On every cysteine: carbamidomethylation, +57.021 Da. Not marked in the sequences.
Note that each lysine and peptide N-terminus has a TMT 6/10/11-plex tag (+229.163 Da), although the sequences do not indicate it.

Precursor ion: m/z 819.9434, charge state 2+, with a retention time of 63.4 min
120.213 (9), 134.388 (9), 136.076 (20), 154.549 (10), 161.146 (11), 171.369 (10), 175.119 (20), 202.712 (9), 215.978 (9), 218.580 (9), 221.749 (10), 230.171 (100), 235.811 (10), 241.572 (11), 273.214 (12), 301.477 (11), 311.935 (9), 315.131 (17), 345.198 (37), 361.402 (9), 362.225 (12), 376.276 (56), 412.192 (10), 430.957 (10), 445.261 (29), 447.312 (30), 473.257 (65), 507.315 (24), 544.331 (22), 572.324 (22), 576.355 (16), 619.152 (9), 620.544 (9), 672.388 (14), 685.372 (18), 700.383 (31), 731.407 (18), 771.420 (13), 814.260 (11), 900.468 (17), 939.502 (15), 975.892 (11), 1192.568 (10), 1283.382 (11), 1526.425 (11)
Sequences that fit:
- DQVQAEYEAK (very high, 99%)
Modifications: only the fixed ones; Elemental formula: C66[13C]8H117N15[15N]2O24; Monoisotopic mass: 1637.8666 Da; Mass error: +3.4 ppm; Explained intensity: 59%; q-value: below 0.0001
Labelled peaks:
  136.08 imm Y
  230.17 intact tag
  345.20 b1
  376.28 y1
  445.26 a2
  447.31 y2
  473.26 b2
  544.33 a3
  572.32 b3
  576.36 y3
  672.39 a4
  700.38 b4
  771.42 b5
  900.47 b6
  939.50 y6
  1192.57 b8

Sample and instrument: Sample origin: Mus musculus. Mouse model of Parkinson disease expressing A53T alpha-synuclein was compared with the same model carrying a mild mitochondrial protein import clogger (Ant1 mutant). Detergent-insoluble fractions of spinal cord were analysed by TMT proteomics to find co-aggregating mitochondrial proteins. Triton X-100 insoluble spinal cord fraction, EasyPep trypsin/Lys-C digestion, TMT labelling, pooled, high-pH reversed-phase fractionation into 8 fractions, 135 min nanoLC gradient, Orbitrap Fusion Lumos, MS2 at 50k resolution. Conditions of this sample: material: spinal cord, Triton X-100 insoluble fraction; extract: 0.5% Triton X-100 insoluble fraction. enzyme=trypsin. Acquisition instrument: Orbitrap Fusion Lumos.